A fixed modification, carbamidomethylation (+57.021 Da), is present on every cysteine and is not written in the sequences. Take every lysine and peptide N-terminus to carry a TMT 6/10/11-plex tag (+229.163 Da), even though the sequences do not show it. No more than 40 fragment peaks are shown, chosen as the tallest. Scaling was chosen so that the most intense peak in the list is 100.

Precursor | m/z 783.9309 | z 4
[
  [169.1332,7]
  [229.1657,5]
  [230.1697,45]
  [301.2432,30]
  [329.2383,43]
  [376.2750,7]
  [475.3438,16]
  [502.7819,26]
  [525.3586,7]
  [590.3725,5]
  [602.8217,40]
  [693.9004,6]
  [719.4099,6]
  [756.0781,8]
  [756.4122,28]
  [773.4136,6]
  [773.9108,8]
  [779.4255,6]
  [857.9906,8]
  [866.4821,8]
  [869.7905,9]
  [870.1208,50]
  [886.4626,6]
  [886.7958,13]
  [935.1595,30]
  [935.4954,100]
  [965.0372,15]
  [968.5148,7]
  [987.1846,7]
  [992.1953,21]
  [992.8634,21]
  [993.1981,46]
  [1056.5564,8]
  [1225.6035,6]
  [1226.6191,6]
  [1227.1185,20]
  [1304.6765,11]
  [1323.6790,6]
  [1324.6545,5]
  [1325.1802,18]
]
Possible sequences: {"VPVPEDKYTVQVDAEEREDVK": "99%"}
Modifications: only the fixed ones
Chemical formula: C130[13C]12H229N30[15N]3O45
Calculated mass: 3131.6959 Da
Precursor error: -0.4 ppm
Share of listed intensity explained: 66%
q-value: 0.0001
Protein: ATP synthase subunit d, mitochondrial (ATP5PD, A0ABI8AKQ6)
Protein's organism: Felis catus
Measured neutral mass: 3131.694 Da
Assigned peaks: whole tag 230.1697 | a1 301.2432 | b1 329.2383 | y1 376.2750 | y2 475.3438 | y6^2+ 502.7819 | b3 525.3586 | y3 590.3725 | y8^2+ 602.8217 | b8^2+ 693.9004 | y4 719.4099 | y15^3+ 756.4122 | prec-18^4+ 779.4255 | b11^2+ 857.9906 | b6 866.4821 | y18^3+ 870.1208 | b19^3+ 886.7958 | y20^3+ 935.4954 | b13^2+ 965.0372 | b15-17^2+ 1056.5564 | y18^2+ 1304.6765

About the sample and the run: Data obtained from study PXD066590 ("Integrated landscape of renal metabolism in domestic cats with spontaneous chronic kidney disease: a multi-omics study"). Species: Felis catus. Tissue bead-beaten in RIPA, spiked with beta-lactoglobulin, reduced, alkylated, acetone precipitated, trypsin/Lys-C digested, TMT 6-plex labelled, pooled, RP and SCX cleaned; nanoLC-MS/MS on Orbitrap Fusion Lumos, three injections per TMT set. Peptides were produced with trypsin as the protease. Source instrument: Orbitrap Fusion Lumos.